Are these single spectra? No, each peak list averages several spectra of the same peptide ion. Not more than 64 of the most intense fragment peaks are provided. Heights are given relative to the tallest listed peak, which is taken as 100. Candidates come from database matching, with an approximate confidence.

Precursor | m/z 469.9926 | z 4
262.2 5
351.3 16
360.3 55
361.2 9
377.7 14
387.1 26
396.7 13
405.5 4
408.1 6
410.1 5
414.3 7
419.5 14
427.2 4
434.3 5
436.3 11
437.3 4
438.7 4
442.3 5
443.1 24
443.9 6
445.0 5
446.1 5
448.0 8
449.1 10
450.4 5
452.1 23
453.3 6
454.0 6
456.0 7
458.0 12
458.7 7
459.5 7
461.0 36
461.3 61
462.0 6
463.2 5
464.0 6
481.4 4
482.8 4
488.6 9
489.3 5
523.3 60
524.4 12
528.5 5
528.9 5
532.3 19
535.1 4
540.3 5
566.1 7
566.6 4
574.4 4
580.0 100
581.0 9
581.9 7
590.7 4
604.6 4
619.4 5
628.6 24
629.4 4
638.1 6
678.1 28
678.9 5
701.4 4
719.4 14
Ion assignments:
436.3 → y3+
523.3 → y4+
719.4 → y6+
360.3 → y6++
414.3 → b3+
580.0 → b10++
387.1 → b10+++
628.6 → b11++
678.1 → b12++
419.5 → b7++ or b11+++
437.3 → y3+ isotope
524.4 → y4+ isotope
Proposed sequence: LYHPQPTHAIPVSNM[Oxidation]R, probability 99%
PTMs: oxidation on M15
Explained intensity: 44%
Bonds covered: 5 of 15
Organism: Schizosaccharomyces pombe
Residues the ladder does not order: L1-H3, P4-I10, N14-R16

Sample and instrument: The sample was sourced from Schizosaccharomyces pombe. Fragmentation method: CID. Fragments were measured at unit resolution, so match them within 0.5 m/z.